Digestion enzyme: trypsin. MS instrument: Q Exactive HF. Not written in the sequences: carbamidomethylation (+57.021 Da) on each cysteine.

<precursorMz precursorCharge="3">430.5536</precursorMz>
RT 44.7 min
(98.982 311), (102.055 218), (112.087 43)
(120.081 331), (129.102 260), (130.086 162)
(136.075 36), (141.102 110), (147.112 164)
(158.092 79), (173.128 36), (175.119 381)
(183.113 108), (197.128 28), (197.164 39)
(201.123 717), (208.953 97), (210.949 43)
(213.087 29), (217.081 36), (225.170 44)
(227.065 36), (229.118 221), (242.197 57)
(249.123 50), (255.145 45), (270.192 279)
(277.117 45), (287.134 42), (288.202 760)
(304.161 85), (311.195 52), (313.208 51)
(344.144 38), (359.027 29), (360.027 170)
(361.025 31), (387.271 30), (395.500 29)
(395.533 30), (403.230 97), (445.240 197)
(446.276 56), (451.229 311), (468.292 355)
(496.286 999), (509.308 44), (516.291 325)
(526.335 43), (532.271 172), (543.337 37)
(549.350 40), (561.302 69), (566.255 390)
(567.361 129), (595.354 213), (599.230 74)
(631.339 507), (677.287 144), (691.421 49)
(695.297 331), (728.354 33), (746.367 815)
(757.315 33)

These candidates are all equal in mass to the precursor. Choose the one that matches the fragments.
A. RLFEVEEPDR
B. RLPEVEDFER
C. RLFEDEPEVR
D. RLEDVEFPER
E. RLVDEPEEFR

RLPEVEDFER, listed as B. Matched b and y ions stand at 2 for A, 8 for B, 3 for C, 3 for D and 3 for E.

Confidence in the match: very strong, 99%
Assignments: E immonium = 102.055, R-NH3 immonium = 112.087, F immonium = 120.081, y1-NH3 = 158.092, y1 = 175.119, a2 = 242.197, b2 = 270.192, y2-NH3 = 287.134, y2 = 304.161, int. VED = 344.144, y3 = 451.229, a4 = 468.292, b4 = 496.286, y4 = 566.255, a5 = 567.361, b5 = 595.354, y5-H2O = 677.287, y5 = 695.297